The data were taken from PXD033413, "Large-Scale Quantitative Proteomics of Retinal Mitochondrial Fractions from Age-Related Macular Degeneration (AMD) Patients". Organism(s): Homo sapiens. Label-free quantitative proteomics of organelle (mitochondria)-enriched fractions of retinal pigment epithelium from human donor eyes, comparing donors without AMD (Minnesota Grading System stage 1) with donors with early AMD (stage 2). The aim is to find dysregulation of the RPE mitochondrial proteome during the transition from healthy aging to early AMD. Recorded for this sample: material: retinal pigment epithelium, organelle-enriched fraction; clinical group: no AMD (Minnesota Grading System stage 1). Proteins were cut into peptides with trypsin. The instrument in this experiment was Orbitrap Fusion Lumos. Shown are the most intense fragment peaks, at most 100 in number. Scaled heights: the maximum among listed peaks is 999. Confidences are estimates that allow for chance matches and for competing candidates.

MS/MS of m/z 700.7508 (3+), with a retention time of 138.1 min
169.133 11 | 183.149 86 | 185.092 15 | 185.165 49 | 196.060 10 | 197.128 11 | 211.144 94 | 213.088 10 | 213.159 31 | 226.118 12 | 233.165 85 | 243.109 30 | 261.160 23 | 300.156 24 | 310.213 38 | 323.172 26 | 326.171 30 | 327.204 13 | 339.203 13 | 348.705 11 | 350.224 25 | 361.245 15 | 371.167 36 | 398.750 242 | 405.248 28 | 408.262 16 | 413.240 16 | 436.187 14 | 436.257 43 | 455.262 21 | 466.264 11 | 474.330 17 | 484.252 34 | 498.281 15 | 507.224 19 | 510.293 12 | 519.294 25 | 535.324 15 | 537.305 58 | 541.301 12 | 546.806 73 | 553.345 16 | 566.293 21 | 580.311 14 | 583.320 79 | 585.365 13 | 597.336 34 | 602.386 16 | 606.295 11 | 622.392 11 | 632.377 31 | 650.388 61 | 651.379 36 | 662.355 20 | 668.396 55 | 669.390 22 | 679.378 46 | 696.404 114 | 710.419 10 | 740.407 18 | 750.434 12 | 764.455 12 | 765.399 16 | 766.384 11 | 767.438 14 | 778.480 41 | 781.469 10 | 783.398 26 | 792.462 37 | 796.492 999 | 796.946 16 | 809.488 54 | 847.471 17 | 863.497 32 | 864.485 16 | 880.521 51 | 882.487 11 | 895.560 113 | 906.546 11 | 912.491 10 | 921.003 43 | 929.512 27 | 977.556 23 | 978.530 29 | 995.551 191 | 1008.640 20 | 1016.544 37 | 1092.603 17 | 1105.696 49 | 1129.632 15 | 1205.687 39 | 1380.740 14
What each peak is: 361.245 -> y3 +TIK, 474.330 -> y4 +L, 602.386 -> y5 +Q, 350.224 -> y6 2+ +P, 796.492 -> y7 +P, 398.750 -> y7 2+, 895.560 -> y8 +V, 1008.640 -> y9 +L, 1105.696 -> y10 +P, 213.159 -> b2 +LV, 327.204 -> b3 +N, 455.262 -> b4 +Q, 583.320 -> b5 +Q, 696.404 -> b6 +L, 809.488 -> b7 +L, 880.521 -> b8 +A, 995.551 -> b9 +D, 1092.603 -> b10 +P, 1205.687 -> b11 +L, 585.365 -> y5-NH3, 778.480 -> y7-H2O, 566.293 -> b5-NH3, 679.378 -> b6-NH3, 792.462 -> b7-NH3, 863.497 -> b8-NH3, 978.530 -> b9-NH3, 185.165 -> a2, 169.133 -> int. VP-CO, 183.149 -> int. PL-CO, 185.092 -> int. DP-CO, 197.128 -> int. VP, 211.144 -> int. PL, 213.088 -> int. DP, 226.118 -> int. PQ, 243.109 -> int. NQ, 300.156 -> int. LAD, 310.213 -> int. PLV, 323.172 -> int. PPQ, 326.171 -> int. DPL, 339.203 -> int. PQL, 371.167 -> int. NQQ, 413.240 -> int. LLAD, 436.257 -> int. PPQL, 484.252 -> int. NQQL, 537.305 -> int. PPQLT, 632.377 -> int. PLVPPQ, 650.388 -> int. PPQLTI
Hits:
#1 LVNQQLLADPLVPPQLTIK (99%)
Modifications: none
Theoretical neutral mass: 2099.2354 Da
Protein match: NADH-ubiquinone oxidoreductase 75 kDa subunit, mitochondrial (NDUFS1, P28331)
Stretches of unproven order: L1-V2, T17-K19
Apparently also in the isolation window: FIFTLVGGHISPLLVAC[Carbamidomethyl]EK, 3+, precursor 701.05. Ions: 261.160 -> b2, 436.187 -> y3, 507.224 -> y4, 606.295 -> y5, 929.512 -> y8, 1016.544 -> y9, 1129.632 -> y10